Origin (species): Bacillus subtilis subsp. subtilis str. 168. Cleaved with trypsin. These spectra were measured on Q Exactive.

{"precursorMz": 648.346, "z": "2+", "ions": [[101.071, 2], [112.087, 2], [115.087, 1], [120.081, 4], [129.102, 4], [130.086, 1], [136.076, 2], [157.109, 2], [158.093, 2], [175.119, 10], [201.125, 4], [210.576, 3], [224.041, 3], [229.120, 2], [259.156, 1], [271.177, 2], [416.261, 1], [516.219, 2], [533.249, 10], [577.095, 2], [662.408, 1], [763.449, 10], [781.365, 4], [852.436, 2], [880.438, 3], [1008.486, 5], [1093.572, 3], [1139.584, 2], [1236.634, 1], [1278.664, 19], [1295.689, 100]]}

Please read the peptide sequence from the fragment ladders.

The precursor at m/z 648.346 with charge 2+ has a neutral mass of 1294.677 Da.

y series from the C-terminal end, starting value H2O + H+ (19.018):
y1 175.119: +156.101 = R
y3 416.261: +241.142 = a mass that would fit L/I + Q
y5 662.408: +246.147 = a mass that would fit F + V
y6 763.449: +101.041 = T
y? 1139.584: +376.135 = a gap of unknown composition
Going from the last y ion to the whole peptide (MH+): 156.10 = R

Stepping through the b ions from the N-terminus, beginning from a proton (1.007):
b? 533.249: +532.242 = a gap of unknown composition
b? 781.365: +248.116 = a mass that would fit F + T
b? 880.438: +99.073 = V
b? 1008.486: +128.048 = Q
Step from the last b ion to MH+ less water: 269.19 = a mass that would fit L/I + R

From b 781.365, y 662.408 and the neutral mass: 147.08 = F
From b 1008.486, y 175.119 and the neutral mass: 113.09 = L/I

What the steps support is R{376.135}TFVQLR; they leave the rest open. L is written for L/I.

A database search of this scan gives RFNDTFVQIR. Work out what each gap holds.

376.135: FND, 376.138 by calculation
Its calculated mass is 1294.678 Da, and the precursor gives 1294.677.

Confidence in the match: 0.99
Annotation: parent at 1295.689; y1 at 175.119; y6 at 763.449; b4 at 533.249; b8 at 1008.486; b6 at 781.365; imm. F at 120.081; b7 at 880.438; y9 at 1139.584; y1-17 at 158.093; y1-18 at 157.109; y2-17 at 271.177; imm. R-17 at 112.087; imm. Q at 101.071; a7 at 852.436; b4-17 at 516.219; y5 at 662.408; y3 at 416.261